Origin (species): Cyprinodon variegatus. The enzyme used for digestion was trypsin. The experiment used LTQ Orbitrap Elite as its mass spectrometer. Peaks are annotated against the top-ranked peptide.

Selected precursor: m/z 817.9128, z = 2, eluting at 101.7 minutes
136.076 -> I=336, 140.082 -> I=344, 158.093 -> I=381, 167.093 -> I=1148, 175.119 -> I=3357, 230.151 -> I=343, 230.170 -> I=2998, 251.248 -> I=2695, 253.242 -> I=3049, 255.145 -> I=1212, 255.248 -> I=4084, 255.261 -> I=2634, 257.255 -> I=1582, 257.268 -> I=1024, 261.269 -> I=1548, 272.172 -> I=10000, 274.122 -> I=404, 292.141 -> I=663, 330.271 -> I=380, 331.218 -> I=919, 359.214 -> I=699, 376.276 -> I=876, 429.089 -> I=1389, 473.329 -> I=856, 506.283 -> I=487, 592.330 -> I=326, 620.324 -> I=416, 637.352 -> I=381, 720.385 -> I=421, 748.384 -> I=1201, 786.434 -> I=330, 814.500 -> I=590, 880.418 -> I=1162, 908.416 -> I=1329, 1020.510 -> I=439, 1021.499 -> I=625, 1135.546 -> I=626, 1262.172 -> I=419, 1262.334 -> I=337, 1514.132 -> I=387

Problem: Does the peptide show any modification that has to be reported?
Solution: Yes. Reportable: a TMT 6/10/11-plex tag on the N-terminus and carbamidomethylation on C5.

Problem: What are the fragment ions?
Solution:
| m/z | ion |
|---|---|
| 175.12 | y(1) +R |
| 272.17 | y(2) +P |
| 359.21 | b(1) +(+229.16)-E |
| 506.28 | b(2) +F |
| 620.32 | b(3) +N |
| 748.38 | b(4) +Q |
| 908.42 | b(5) +C(+57.02) |
| 1021.50 | b(6) +I |
| 158.09 | y(1)-NH3 |
| 255.15 | y(2)-NH3 |
| 331.22 | a(1) |
| 592.33 | a(3) |
| 720.39 | a(4) |
| 880.42 | a(5) |
| 230.17 | cleaved tag |

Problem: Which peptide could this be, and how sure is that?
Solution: (+229.16)-EFNQC(+57.02)ILNDPR [99%]

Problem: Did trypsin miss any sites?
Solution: It has none.

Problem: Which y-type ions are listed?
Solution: y1 and y2.

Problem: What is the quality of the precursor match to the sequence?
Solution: From the calculated m/z, 817.9115, an error of +1.5 ppm follows.

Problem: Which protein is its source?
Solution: D-arabinitol 2-dehydrogenase [ribulose-forming] (A0A3Q2EF93), residues 239 to 249 (not unique: other genes encoding it, 1).